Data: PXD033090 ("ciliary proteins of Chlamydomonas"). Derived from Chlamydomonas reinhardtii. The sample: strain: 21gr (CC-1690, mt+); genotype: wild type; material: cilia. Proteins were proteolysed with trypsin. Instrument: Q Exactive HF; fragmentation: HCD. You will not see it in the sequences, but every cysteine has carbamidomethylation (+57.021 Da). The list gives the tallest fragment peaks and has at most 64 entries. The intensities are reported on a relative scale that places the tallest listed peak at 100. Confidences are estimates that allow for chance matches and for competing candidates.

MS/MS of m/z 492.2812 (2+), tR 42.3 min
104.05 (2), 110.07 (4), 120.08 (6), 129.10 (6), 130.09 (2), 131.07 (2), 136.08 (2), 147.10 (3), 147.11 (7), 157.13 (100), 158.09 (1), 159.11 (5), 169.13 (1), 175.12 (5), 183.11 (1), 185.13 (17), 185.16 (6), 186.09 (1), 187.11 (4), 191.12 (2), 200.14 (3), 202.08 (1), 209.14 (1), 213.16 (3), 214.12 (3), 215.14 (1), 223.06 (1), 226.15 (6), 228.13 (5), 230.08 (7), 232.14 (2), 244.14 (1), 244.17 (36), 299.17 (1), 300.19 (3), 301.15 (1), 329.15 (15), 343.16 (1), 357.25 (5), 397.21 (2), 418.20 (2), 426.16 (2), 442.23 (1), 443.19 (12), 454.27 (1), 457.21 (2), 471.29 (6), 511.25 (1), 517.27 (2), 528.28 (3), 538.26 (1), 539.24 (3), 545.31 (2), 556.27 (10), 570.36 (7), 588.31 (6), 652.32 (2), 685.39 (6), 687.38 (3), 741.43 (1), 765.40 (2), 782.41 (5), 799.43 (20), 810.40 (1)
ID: AINDVNLPK
Confidence: confident, 99%
Chemical formula: C43H74N12O14; Calculated mass: 982.5447 Da
Identified fragments:
y1-H2O 129.10
y1-NH3 130.09
y1 147.11
a2 157.13
b2 185.13
internal IN-CO 200.14
internal ND-CO 202.08
internal VN 214.12
y2-H2O 226.15
internal IN 228.13
internal ND 230.08
y2 244.17
b3 299.17
internal NDV 329.15
internal IND 343.16
y3 357.25
internal INDV 442.23
internal NDVN 443.19
y4-NH3 454.27
y4 471.29
y5 570.36
y6 685.39
y7-NH3 782.41
y7 799.43